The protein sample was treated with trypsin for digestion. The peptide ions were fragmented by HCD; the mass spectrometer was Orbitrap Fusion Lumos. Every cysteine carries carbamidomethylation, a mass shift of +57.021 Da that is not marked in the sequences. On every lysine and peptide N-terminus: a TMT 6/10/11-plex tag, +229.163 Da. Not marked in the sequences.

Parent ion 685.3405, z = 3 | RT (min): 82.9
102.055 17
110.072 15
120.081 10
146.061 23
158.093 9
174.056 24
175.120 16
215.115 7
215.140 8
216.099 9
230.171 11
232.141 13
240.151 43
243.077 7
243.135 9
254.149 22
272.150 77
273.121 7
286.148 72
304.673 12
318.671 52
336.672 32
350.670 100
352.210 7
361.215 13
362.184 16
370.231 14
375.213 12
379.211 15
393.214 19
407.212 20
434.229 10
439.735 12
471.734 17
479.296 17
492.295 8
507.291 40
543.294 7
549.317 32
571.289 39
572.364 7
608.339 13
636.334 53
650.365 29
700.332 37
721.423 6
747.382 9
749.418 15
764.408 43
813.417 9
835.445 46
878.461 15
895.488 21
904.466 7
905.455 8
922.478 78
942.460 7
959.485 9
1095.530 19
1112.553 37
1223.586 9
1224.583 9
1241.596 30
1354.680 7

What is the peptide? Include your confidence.
M(+15.99)GHEIEW(+3.99)SANTGLFGR
Posterior probability: 0.85
Runners-up: MGH(+15.99)EIEW(+3.99)SANTGLFGR (confidence 0.05)
Positional isomers that this scan does not fully resolve.

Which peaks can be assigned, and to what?
102.055: E immonium, 110.072: H immonium, 120.081: F immonium, 158.093: y1-NH3, 175.120: y1, 215.115: y2-NH3, 215.140: int EI-CO, 216.099: int NT, 230.171: cleaved tag, 232.141: y2, 243.135: int EI, 273.121: int SAN, 286.148: b3 2+, 350.670: b4 2+, 362.184: y3-NH3, 370.231: b2-CH4SO, 379.211: y3, 407.212: b5 2+, 434.229: b2, 471.734: b6 2+, 492.295: y4, 507.291: b3-CH4SO, 543.294: a3, 549.317: y5, 571.289: b3, 636.334: b4-CH4SO, 650.365: y6, 700.332: b4, 747.382: y7-NH3, 749.418: b5-CH4SO, 764.408: y7, 813.417: b5, 835.445: y8, 878.461: b6-CH4SO, 904.466: y9-H2O, 905.455: y9-NH3, 922.478: y9, 942.460: b6, 1095.530: y10-NH3, 1112.553: y10, 1223.586: y11-H2O, 1224.583: y11-H2O iso1, 1241.596: y11, 1354.680: y12